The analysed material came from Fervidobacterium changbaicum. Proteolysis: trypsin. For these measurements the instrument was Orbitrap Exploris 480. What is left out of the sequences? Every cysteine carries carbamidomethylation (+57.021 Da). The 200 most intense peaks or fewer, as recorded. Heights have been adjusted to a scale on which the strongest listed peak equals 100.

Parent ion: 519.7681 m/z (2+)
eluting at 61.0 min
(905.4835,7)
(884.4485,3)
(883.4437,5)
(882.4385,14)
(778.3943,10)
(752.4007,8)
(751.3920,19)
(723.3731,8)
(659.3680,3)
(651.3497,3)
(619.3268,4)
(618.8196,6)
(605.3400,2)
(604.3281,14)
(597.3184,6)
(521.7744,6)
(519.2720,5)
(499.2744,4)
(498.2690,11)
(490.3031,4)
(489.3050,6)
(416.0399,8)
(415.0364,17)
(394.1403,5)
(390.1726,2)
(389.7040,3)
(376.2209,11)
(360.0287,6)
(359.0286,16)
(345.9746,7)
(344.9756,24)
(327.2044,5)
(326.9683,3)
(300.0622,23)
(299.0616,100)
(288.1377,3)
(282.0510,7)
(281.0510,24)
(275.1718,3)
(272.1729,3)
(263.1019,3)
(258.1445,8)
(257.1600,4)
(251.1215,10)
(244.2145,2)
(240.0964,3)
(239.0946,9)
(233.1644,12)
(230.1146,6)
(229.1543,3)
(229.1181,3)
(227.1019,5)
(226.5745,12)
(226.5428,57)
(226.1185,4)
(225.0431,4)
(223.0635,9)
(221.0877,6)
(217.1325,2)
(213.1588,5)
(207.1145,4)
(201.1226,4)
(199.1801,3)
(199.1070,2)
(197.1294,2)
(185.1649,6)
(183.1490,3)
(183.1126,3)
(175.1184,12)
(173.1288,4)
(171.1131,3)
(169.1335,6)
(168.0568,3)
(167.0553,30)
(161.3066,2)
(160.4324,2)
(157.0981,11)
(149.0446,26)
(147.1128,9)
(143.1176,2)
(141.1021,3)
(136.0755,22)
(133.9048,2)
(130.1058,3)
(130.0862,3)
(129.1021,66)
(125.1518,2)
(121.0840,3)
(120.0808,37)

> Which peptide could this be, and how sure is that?
GVMFDITQK
Probability correct: 0.99
Other possibilities: -

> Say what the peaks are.
  129.10 a2
  120.08 immonium F
  751.39 y6
  882.44 y7
  604.33 y5
  157.10 b2
  376.22 y3
  147.11 y1
  752.40 y6 isotope
  258.14 y2-17
  489.31 y4
  394.14 int MFD
  883.44 y7 isotope
  257.16 y2-18
  121.08 immonium F isotope
  288.14 b3
  130.09 y1-17
  884.45 y7 2nd isotope
  130.11 a2 isotope
  275.17 y2

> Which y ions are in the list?
y1, y2, y3, y4, y5, y6 and y7.